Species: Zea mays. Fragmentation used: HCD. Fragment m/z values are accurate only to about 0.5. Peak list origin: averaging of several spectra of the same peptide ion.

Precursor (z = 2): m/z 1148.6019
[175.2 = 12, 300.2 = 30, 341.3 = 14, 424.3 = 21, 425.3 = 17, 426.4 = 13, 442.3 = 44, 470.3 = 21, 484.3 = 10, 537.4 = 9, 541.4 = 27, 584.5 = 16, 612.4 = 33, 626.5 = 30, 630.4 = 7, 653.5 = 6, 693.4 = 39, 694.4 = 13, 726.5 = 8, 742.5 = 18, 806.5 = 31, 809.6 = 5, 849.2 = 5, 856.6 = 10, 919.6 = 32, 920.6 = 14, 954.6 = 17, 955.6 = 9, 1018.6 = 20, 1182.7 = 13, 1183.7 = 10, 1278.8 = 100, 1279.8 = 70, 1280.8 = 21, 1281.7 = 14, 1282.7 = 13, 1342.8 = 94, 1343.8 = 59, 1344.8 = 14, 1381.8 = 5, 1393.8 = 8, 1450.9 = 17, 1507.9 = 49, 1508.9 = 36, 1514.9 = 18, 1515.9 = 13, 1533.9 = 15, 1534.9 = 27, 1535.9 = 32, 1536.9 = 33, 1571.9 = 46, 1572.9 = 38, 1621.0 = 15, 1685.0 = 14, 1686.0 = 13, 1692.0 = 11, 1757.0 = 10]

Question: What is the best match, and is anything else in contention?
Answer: {"VEAAVAALGGDPQVVILGAGM[+15.9949]DAR": "99%"}

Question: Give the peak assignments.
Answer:
| m/z | ion |
|---|---|
| 175.2 | y1 |
| 300.2 | b3 |
| 442.3 | a5 |
| 470.3 | b5 |
| 541.4 | b6 |
| 584.5 | a7 |
| 612.4 | b7 |
| 693.4 | y7 |
| 694.4 | y7 13C |
| 806.5 | y8 |
| 919.6 | y9 |
| 920.6 | y9 13C |
| 954.6 | b11 |
| 955.6 | b11 13C |
| 1018.6 | y10 |
| 1278.8 | b14 |
| 1279.8 | b14 13C |
| 1342.8 | y13 |
| 1343.8 | y13 13C |
| 1514.9 | y15 |
| 1515.9 | y15 13C |
| 1571.9 | y16 |
| 1572.9 | y16 13C |
| 1685.0 | y17 |
| 1686.0 | y17 13C |

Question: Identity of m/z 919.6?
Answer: What appears at m/z 919.6 is y9, namely the last 9 residues (ILGAGMDAR), charge 1+.

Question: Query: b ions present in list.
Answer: b3, b5, b6, b7, b11 and b14.